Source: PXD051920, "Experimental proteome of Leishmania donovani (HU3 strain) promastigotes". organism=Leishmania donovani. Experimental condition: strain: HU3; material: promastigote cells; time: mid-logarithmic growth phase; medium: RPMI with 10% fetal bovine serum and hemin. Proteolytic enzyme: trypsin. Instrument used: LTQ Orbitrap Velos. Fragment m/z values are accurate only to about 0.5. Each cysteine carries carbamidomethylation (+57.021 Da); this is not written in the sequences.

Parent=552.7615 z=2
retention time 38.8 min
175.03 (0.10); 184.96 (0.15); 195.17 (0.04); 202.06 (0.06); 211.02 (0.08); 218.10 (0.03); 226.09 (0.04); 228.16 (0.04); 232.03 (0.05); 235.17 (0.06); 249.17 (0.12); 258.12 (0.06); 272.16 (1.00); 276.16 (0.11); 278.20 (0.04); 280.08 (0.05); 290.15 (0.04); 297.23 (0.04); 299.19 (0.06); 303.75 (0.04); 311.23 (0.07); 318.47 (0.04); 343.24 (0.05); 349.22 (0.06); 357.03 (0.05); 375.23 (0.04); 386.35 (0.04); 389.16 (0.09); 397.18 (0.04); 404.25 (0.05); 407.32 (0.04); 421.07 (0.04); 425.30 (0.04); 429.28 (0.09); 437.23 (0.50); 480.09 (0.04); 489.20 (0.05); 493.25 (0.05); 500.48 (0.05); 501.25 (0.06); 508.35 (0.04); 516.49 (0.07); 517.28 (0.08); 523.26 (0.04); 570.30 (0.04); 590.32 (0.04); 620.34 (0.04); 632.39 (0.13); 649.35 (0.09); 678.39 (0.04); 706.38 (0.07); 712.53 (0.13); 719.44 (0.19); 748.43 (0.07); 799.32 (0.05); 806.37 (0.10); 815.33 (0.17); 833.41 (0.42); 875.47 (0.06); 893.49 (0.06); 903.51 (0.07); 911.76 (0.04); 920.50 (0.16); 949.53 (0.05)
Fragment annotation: 175.03 [y1 +R] | 272.16 [y2 +P] | 501.25 [y4 +ND] | 632.39 [y5 +M] | 719.44 [y6 +S] | 806.37 [y7 +S] | 920.50 [y8 +N] | 517.28 [y9^2+ +L] | 184.96 [b2 +AL] | 299.19 [b3 +N] | 386.35 [b4 +S] | 833.41 [b8] | 815.33 [b8-18]
Interpretation: ALNSSMNDPR [99%]
Elemental formula: C43H73N15O17S | Calculated mass: 1103.5030 Da | Precursor error: +5.0 ppm | Explained intensity: 44% | Bonds covered: 8 of 9 | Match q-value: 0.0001 | Observed mass: 1103.508 Da